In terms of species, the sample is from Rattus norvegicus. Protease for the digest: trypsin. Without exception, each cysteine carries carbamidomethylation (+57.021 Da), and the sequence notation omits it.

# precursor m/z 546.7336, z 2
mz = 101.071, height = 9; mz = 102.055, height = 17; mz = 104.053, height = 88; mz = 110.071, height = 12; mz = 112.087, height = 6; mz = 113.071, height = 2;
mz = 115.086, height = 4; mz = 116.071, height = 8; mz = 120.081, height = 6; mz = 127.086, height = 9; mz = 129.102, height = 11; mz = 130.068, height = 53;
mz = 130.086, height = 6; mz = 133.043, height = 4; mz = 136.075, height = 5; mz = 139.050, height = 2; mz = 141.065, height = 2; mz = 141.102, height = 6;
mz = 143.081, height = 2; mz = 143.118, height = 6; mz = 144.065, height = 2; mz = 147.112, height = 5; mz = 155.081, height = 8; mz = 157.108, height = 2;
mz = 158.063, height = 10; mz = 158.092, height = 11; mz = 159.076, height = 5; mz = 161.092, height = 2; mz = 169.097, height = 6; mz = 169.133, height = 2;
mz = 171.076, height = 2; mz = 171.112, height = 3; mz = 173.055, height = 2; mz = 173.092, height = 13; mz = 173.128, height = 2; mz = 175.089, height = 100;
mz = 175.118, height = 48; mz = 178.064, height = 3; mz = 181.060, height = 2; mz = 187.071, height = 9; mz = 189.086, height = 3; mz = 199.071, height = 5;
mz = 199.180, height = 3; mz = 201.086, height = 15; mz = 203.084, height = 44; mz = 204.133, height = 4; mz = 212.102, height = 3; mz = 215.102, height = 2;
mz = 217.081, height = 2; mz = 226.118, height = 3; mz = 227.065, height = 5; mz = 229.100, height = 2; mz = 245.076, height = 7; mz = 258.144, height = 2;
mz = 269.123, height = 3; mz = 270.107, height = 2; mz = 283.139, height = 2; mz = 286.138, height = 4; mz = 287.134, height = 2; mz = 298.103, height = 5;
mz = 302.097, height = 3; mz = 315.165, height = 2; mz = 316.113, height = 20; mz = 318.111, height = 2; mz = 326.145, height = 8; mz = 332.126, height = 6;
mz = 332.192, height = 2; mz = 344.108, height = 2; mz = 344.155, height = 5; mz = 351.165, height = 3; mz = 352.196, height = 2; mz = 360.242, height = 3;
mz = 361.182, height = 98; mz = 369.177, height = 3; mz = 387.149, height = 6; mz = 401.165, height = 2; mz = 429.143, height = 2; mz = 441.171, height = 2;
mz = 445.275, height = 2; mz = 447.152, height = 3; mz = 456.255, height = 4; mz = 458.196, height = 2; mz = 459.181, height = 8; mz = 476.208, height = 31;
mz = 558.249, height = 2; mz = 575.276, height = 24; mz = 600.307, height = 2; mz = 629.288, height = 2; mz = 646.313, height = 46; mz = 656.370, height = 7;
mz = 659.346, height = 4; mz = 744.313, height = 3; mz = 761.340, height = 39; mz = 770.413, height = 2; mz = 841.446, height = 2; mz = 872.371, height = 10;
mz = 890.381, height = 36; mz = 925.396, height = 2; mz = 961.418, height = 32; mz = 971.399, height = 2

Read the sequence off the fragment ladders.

For precursor m/z 546.7336 and charge 2+: neutral mass 1091.453 Da.

With water plus a proton (19.018) as the starting point, the y ladder from the C-terminus reads:
y1 175.118: +156.100 = R
y(n) 361.182: +186.064 = a gap consistent with W, or A + D, or E + G
y(n) 476.208: +115.026 = D
y(n) 575.276: +99.068 = V
y(n) 646.313: +71.037 = A
y(n) 761.340: +115.027 = D
y(n) 890.381: +129.041 = E
y(n) 961.418: +71.037 = A
Final y -> MH+: 131.04 = M

b series, N-terminal residue first, counted from a proton (1.007):
b2 203.084: +202.077 = a gap consistent with A + M, or D + S, or T + T
b3 332.126: +129.042 = E
b4 447.152: +115.026 = D

The steps fix MAEDAVD[186.064 Da]R, where a mass stands for residues that they leave open.

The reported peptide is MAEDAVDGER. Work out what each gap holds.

186.064: GE, 186.064 by calculation
Its calculated mass is 1091.455 Da, and the precursor gives 1091.453.

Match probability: 99%
Peak assignments: immonium E at 102.06; immonium M at 104.05; immonium R-NH3 at 112.09; internal AV-CO at 143.12; y1-H2O at 157.11; y1-NH3 at 158.09; internal DA-CO at 159.08; internal AV at 171.11; internal DG at 173.06; internal AE-CO at 173.09; a2 at 175.09; y1 at 175.12; internal DA at 187.07; internal AE at 201.09; b2 at 203.08; internal VD at 215.10; internal ED-CO at 217.08; internal ED-H2O at 227.07; internal ED at 245.08; internal DAV at 286.14; y2-NH3 at 287.13; internal AED-H2O at 298.10; internal DGE at 302.10; internal AED at 316.11; b3 at 332.13; y3-NH3 at 344.16; y3 at 361.18; internal AEDA at 387.15; internal DAVD at 401.17; b4-H2O at 429.14; b4 at 447.15; y4-H2O at 458.20; y4-NH3 at 459.18; y4 at 476.21; y5-NH3 at 558.25; y5 at 575.28; y6-NH3 at 629.29; y6 at 646.31; y7-NH3 at 744.31; y7 at 761.34; y8-H2O at 872.37; y8 at 890.38; y9 at 961.42